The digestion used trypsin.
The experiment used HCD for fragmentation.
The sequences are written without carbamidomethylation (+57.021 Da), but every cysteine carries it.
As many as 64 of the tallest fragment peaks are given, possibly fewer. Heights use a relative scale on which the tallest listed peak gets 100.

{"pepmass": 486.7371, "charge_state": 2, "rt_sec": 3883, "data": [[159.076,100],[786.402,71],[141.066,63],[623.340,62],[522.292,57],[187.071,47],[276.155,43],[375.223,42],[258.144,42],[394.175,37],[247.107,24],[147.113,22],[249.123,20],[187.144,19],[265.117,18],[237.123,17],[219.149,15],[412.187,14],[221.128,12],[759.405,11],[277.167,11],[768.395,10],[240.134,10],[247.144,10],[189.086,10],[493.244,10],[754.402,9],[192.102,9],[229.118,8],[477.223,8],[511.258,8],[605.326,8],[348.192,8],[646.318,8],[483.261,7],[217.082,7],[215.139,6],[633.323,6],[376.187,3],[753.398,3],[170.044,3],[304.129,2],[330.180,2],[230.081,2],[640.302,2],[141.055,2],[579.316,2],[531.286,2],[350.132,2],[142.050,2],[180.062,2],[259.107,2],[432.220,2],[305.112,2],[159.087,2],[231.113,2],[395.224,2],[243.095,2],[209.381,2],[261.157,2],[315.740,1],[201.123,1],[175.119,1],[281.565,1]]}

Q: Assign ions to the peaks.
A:
* 147.113 = y1+ +K
* 276.155 = y2+ +E
* 375.223 = y3+ +V
* 522.292 = y4+ +F
* 623.340 = y5+ +T
* 786.402 = y6+ +Y
* 187.071 = b2+ +GE
* 350.132 = b3+ +Y
* 258.144 = y2-H2O+
* 605.326 = y5-H2O+
* 768.395 = y6-H2O+
* 159.076 = a2+
* 201.123 = int VE-CO
* 219.149 = int FV-CO
* 221.128 = int TF-CO
* 229.118 = int VE
* 231.113 = int TF-H2O
* 237.123 = int YT-CO
* 247.107 = int YT-H2O
* 247.144 = int FV
* 249.123 = int TF
* 265.117 = int YT
* 330.180 = int TFV-H2O
* 348.192 = int TFV
* 376.187 = int FVE
* 394.175 = int YTF-H2O
* 412.187 = int YTF
* 511.258 = int YTFV

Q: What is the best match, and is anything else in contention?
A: {"GEYTFVEK": 0.99}

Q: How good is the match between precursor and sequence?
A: Using the theoretical m/z of 486.7373, one obtains an error of -0.4 ppm.

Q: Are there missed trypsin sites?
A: No site was missed.

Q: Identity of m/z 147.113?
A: Ion: y1+. m/z: 147.113. Corresponds to the last residue (K), charge 1+.

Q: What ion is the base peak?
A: Peak at m/z 159.076, assigned a2+: the first 2 residues (GE), charge 1+, minus CO.